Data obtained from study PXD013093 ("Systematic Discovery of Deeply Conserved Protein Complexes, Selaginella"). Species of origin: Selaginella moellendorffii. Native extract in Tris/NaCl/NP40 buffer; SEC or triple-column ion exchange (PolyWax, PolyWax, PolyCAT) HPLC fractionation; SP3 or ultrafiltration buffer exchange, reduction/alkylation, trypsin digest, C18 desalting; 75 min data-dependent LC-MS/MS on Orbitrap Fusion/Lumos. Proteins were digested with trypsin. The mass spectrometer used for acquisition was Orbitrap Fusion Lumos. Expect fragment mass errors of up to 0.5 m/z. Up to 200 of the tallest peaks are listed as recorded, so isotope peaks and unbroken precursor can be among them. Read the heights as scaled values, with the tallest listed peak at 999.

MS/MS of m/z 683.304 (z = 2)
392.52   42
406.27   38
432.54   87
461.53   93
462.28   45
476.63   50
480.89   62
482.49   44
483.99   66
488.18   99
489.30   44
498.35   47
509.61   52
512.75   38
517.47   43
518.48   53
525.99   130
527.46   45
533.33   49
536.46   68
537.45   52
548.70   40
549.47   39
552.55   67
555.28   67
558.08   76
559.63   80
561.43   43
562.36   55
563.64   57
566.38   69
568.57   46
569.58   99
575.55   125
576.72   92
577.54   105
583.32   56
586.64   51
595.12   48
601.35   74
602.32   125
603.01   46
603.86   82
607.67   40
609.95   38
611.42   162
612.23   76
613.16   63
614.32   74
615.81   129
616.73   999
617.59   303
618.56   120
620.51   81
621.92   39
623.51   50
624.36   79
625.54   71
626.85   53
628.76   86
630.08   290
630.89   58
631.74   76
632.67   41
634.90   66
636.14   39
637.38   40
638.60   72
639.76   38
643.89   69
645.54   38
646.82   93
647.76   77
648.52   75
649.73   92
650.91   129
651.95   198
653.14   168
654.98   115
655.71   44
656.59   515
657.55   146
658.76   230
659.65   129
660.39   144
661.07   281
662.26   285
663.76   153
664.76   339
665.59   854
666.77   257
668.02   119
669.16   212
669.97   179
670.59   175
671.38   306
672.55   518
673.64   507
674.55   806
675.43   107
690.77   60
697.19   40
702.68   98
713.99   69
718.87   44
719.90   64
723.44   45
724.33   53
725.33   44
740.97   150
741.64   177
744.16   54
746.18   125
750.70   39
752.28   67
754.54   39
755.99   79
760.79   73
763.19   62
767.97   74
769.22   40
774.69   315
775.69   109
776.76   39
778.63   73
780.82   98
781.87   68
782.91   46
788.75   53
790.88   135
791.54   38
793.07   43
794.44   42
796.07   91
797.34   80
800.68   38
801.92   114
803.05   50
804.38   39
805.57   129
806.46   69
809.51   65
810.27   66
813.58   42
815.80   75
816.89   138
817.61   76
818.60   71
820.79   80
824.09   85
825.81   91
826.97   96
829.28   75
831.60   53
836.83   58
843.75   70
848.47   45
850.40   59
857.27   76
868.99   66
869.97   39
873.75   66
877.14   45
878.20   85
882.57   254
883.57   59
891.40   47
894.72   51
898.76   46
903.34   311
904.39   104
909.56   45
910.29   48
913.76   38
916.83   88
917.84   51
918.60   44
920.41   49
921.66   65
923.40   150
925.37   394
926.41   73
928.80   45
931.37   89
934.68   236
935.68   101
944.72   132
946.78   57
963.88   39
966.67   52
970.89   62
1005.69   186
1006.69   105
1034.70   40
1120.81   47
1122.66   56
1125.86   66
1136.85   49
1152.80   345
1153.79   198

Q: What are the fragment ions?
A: 674.55 p-18(2+) | 1152.80 y10 | 934.68 y8 | 1153.79 y10 isotope | 1005.69 y9 | 805.57 y7 | 575.55 y5 | 1006.69 y9 isotope | 935.68 y8 isotope | 432.54 b4 | 806.46 y7 isotope | 1122.66 b10 | 561.43 b5 | 791.54 b7

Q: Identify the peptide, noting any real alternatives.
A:
* NVFAEDDSPM(ox)PK: 95%